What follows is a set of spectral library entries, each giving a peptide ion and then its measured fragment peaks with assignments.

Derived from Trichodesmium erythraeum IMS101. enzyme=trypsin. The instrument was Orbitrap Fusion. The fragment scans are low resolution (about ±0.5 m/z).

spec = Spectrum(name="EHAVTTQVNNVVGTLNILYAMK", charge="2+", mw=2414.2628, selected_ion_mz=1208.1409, mz=[215.12,233.18,244.07,249.08,267.09,284.15,311.18,320.13,338.09,339.11,341.15,343.16,344.24,371.16,391.09,410.20,425.22,437.20,438.12,442.27,454.15,455.23,458.10,472.16,486.15,491.26,502.25,512.30,526.26,527.27,540.31,548.24,553.22,564.22,571.24,573.23,576.32,591.20,603.34,604.26,605.37,612.30,625.24,639.26,668.31,701.30,711.33,738.44,767.39,796.27,810.80,871.40,1025.30,1036.45,1052.50,1053.49,1055.65,1094.51,1123.47,1193.67,1213.56,1222.58,1583.74,1584.68], abundance=[216,200,262,330,472,302,198,234,999,213,189,203,212,187,264,214,249,306,261,175,500,205,176,404,209,194,209,368,215,180,179,235,230,180,323,289,215,200,174,218,192,178,176,178,227,206,218,207,224,216,345,177,202,282,696,177,231,174,191,218,289,236,330,455], ann=["","","","b2-H2O","b2","","","b3-H2O","b3","","","","","","","","","b4","","","","","","","","","","y4","","","","","","","","","","","","","","y11²⁺","y5","b6","","","","y6","b7","","","","","","","","","b10","y10","b11","","y11","",""])
Assignment confidence: near certain, 99%

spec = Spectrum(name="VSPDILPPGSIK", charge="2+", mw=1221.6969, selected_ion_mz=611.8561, mz=[147.12,159.11,185.13,187.13,201.15,213.13,214.08,227.23,229.12,280.17,298.21,299.59,300.12,325.74,326.15,327.15,339.13,355.10,356.14,357.17,385.14,393.22,404.20,411.20,412.25,413.23,423.18,424.25,434.23,439.27,440.20,452.20,470.21,471.26,501.28,502.29,508.29,511.28,512.23,518.76,519.26,526.25,536.30,562.32,565.34,580.34,581.29,582.34,598.31,598.88,599.32,600.27,693.39,711.40,712.40,824.50,825.46,939.47,940.48,1036.51,1037.55], abundance=[15,39,46,27,13,221,16,11,12,11,32,10,40,17,299,44,21,17,11,13,20,11,16,55,12,36,10,19,21,38,16,41,56,18,85,20,11,10,11,39,30,21,10,10,19,101,30,13,999,14,294,21,21,197,73,81,40,94,40,37,20], ann=["y1","a2","","b2","","","","","","","","","","","","","","","","","","","","","","","","","","","","","y9²⁺","","y5","y5+i","","","","y10²⁺","","","","","","y6-H2O","","","y6","","","","y7-H2O","y7","y7+i","y8","y8+i","y9","y9+i","y10","y10+i"])
Assignment confidence: near certain, 99%

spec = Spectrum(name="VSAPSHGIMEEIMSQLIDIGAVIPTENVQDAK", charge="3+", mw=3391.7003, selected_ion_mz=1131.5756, mz=[199.21,216.13,329.14,347.10,390.10,442.19,443.20,444.15,456.21,461.22,524.25,541.25,560.31,569.68,570.20,577.29,626.31,626.79,636.29,669.31,674.34,691.80,706.33,726.34,727.31,749.39,750.31,784.34,785.37,790.29,790.88,799.35,799.76,803.34,847.40,855.29,856.40,856.88,880.41,881.35,934.47,984.44,1001.46,1002.43,1003.45,1009.47,1114.49,1115.55,1120.51,1138.41,1139.46,1213.51,1214.59,1251.56,1252.56,1253.49,1284.64,1285.58,1334.61,1341.60,1342.59,1382.60,1383.52,1538.74], abundance=[74,100,146,86,94,140,139,85,76,118,73,180,126,199,124,75,138,79,74,93,125,76,101,91,92,164,100,243,135,86,80,93,111,108,73,77,149,78,127,119,75,87,999,549,146,168,363,318,107,274,182,152,116,275,264,96,98,85,85,242,165,132,134,93], ann=["","","","","","b5","","","","y4","","","y5","b11²⁺","","","b12²⁺","","b7","","y6","b13²⁺","","","","b8","b8+i","","","","","b15²⁺","","y7","","","b16²⁺","","b9","","","y9-NH3 or y27³⁺","y9","y9+i","","b10","y10","y10+i","b11-H2O","b11","b11+i","y11","y11+i","b12","b12+i","","y12","y12+i","","y13","y13+i","b13","b13+i",""])
Assignment confidence: near certain, 99%

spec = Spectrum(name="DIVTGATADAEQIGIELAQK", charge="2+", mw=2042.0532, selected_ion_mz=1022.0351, mz=[201.12,202.15,229.11,230.13,240.11,257.11,258.11,275.14,300.13,313.13,314.10,328.19,329.18,345.13,346.16,347.23,369.14,384.16,398.16,399.19,412.14,413.18,429.21,430.20,442.25,444.21,458.26,459.24,460.24,468.19,484.26,499.25,517.14,524.19,541.29,557.27,570.23,571.28,588.36,589.31,598.27,599.23,612.28,616.25,701.35,711.34,758.41,759.41,871.49,872.52,982.56,983.48,999.52,1000.53,1128.52,1129.53,1199.59,1200.57,1314.67,1315.61,1385.69,1386.62,1486.71,1487.78], abundance=[999,126,727,318,167,140,363,152,118,254,118,272,241,118,402,150,155,138,124,130,140,124,199,200,112,175,148,330,126,219,190,151,144,111,140,169,247,128,569,183,172,120,159,121,160,154,943,485,372,249,130,148,160,166,224,161,223,254,309,200,202,141,151,188], ann=["a2","","b2","","","y2-H2O","y2-NH3","y2","a3","","","b3","","","y3","","","","","","","","b4","","y4-NH3","","a5","y4","y4+i","b5-H2O","","","","","","b6","","","y5","y5+i","","","","","y6","b8-H2O","y7","y7+i","y8","y8+i","y9-NH3","","y9","","y10","y10+i","y11","","y12","y12+i","y13","y13+i","y14",""])
Assignment confidence: near certain, 99%

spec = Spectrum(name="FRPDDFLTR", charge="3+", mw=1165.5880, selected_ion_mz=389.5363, mz=[129.10,130.11,133.09,136.24,136.93,139.08,147.08,158.04,161.02,169.01,175.08,183.08,185.18,197.16,205.09,207.09,215.15,223.08,225.01,227.03,230.12,234.10,245.24,251.07,256.19,259.12,269.96,272.02,276.15,277.07,285.14,287.13,288.13,289.97,292.06,304.23,325.08,328.06,329.08,336.01,352.98,355.05,356.11,367.03,371.12,373.98,386.16,401.19,406.65,445.11,471.06,515.15,516.19,517.32,518.03,536.26,559.22,603.25,613.17,631.21,632.22,644.27,647.28,691.32], abundance=[159,149,109,172,142,379,412,187,429,138,650,761,109,109,254,115,201,409,299,300,143,140,131,173,110,303,109,348,593,168,140,697,158,174,155,262,124,160,121,186,150,507,126,124,142,144,126,133,134,145,213,167,490,115,123,135,711,274,136,999,602,123,391,163], ann=["","","","","","","","y1-NH3","","","y1","","","","","","","","","","","","","","","b4²⁺ or y2-NH3","","","y2","","","b2-NH3","","","","b2","","","","","","","","","","","","b3","","","","","b4","b4+i","","y4","","","","b5","","","",""])
Assignment confidence: near certain, 98%